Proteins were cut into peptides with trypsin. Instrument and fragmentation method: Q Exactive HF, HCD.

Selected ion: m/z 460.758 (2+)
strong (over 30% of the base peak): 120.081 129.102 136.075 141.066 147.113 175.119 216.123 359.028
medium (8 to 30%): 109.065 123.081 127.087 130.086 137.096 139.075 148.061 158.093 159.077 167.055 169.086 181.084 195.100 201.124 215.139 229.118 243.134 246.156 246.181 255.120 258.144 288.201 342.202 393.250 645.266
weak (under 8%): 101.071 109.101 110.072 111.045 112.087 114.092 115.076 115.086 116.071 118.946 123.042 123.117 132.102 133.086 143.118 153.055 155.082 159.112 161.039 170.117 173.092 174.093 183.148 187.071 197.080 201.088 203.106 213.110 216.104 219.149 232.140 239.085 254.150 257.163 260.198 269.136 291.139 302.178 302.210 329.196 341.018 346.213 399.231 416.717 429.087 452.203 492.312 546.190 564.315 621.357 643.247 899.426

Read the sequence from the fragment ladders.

The precursor appears at m/z 460.758 with charge 2+; its neutral mass is 919.501 Da.

y series | from C-terminus | start H2O + H+ (19.018):
y1 147.113: +128.095 = K
y2 246.181: +99.068 = V
y3 393.250: +147.069 = F
y4 492.312: +99.062 = V
y5 621.357: +129.045 = E
Going from the last y ion to the whole peptide (MH+): 299.15 = a gap consistent with L/I + W

Together the steps give (299.15 Da)EVFVK, with each open stretch written as its mass.

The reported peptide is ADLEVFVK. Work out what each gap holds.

299.15 = ADL (calculated 299.148)
The peptide's calculated mass is 919.501 Da.

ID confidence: 0.99
Assignments:
147.113: y1
246.181: y2
393.250: y3
492.312: y4
621.357: y5
187.071: b2
129.102: y1-H2O
130.086: y1-NH3
302.178: y5-H2O 2+
159.077: a2
120.081: Imm-F